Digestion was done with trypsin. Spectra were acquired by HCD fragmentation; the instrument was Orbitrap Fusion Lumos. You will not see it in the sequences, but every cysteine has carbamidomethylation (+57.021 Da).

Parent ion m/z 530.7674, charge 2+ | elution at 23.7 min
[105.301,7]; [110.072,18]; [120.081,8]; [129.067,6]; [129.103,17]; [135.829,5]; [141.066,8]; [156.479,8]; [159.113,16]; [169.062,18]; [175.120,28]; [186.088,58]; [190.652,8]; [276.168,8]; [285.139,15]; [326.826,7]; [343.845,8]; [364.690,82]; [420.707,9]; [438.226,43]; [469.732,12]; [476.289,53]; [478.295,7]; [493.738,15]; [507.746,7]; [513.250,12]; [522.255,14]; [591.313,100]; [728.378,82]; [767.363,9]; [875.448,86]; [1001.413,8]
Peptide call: GQFHDSLTR (prob. 0.99)
Formula: C45H69N15O15
Error: +9.9 ppm
Bond coverage: 6 of 8
Fragment annotation: {"H immonium": 110.072, "F immonium": 120.081, "b2-NH3": 169.062, "y1": 175.120, "b2": 186.088, "y2": 276.168, "int. FH": 285.139, "y6++": 364.690, "y7++": 438.226, "y4": 476.289, "y8-NH3++": 493.738, "prec-NH3++": 522.255, "y5": 591.313, "y6": 728.378, "y7": 875.448}